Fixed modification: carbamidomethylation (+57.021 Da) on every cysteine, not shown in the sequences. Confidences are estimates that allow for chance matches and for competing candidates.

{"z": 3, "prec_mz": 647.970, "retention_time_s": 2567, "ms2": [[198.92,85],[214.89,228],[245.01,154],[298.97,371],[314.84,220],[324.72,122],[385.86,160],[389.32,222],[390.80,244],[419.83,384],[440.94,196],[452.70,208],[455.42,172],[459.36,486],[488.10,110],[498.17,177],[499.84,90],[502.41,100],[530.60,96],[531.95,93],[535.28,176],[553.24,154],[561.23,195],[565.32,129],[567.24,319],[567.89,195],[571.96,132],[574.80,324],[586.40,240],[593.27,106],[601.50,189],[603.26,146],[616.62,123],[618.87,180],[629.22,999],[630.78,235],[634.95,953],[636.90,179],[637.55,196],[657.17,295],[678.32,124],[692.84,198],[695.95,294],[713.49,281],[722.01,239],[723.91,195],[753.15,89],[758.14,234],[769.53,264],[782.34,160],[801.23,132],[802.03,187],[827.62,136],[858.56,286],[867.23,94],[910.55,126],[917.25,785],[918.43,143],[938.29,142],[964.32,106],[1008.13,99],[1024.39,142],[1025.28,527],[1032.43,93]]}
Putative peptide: DM(+15.99)QMIFQDPYASLNPR
Estimated probability: 0.55
Alternatives: DMQM(+15.99)IFQDPYASLNPR - 0.40
Protein: Oligopeptide transport system ATP-binding protein (C8U37_10838, A0A2T5IKX5) | Measured neutral mass: 1940.888 Da
Peak assignments, taking the likeliest candidate: 385.86 [y3], 657.17 [y6], 917.25 [y8], 459.36 [y8 2+], 1032.43 [y9], 390.80 [b3], 634.95 [b5], 1025.28 [b8], 918.43 [y8 13C]

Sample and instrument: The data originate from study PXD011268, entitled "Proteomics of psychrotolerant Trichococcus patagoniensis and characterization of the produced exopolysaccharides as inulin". Source species: Trichococcus patagoniensis. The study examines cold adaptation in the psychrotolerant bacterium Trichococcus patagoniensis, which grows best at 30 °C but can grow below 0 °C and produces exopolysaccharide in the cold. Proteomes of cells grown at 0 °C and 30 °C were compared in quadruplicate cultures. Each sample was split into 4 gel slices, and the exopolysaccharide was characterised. Experimental condition: strain: DSM 18806T; material: cells; treatment: growth at 30 °C; extract: French press lysate, in-gel tryptic digest; fraction: gel slice c. The sample was digested using trypsin. Instrument and fragmentation method: LTQ Orbitrap, CID. Expect fragment mass errors of up to 0.5 m/z.